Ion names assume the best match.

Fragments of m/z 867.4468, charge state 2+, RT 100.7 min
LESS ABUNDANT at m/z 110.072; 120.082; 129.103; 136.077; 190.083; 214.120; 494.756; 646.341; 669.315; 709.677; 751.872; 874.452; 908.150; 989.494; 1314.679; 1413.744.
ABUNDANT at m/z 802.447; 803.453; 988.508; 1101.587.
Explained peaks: b9 at 1101.587, b8 at 988.508, imm F at 120.082, b11 at 1314.679, int(VN) at 214.120, b8(2+) at 494.756, imm Y at 136.077, imm H at 110.072, y2 at 190.083, b7 at 874.452, b5 at 646.341, b12 at 1413.744
Best hit: VFHYVLDNLVNVMNG (0.99)
Molecular formula: C79H120N20O22S | Matched intensity: 51% | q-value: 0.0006 | From protein: Acetyl-CoA carboxylase 1 (ACACA, Q13085) | Position in protein: 852-866 | Species: Homo sapiens

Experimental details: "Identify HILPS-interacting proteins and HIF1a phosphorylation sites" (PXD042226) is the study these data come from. The material is from Homo sapiens. Sample conditions: material: RNA pull-down eluate; treatment: bait: biotinylated antisense HILPS RNA (control). Protein cleavage by trypsin. Setup: Q Exactive, HCD.